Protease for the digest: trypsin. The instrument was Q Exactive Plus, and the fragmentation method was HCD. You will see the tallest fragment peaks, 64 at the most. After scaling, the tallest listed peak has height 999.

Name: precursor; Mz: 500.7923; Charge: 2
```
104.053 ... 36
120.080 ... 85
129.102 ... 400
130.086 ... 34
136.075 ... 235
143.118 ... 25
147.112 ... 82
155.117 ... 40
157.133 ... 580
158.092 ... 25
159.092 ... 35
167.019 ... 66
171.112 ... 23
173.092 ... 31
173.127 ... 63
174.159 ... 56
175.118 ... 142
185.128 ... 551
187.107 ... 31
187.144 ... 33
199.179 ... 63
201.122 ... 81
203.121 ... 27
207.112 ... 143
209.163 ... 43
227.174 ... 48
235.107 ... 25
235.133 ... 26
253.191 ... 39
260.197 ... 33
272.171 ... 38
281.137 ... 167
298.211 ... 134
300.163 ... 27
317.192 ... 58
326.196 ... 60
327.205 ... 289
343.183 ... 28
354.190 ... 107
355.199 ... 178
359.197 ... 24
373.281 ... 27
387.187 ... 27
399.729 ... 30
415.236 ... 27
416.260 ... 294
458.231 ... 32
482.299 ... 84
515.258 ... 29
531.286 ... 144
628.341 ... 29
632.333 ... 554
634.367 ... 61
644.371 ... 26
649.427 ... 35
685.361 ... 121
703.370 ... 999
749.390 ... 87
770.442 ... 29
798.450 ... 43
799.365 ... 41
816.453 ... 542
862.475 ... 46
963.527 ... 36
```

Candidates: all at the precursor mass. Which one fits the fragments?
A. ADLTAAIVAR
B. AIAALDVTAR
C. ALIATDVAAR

C.

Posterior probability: 0.99
Peak annotations: int. VA-28 143.118, a2 157.133, y1-17 158.092, int. VA 171.112, int. AT 173.092, y1 175.118, b2 185.128, int. LI-28 199.179, int. LI 227.174, b3 298.211, y3-17 300.163, y3 317.192, y7-18^2 343.183, int. ATDV 387.187, y8-18^2 399.729, y4 416.260, y5 531.286, y6 632.333, y7-18 685.361, y7 703.370, y8-18 798.450, y8 816.453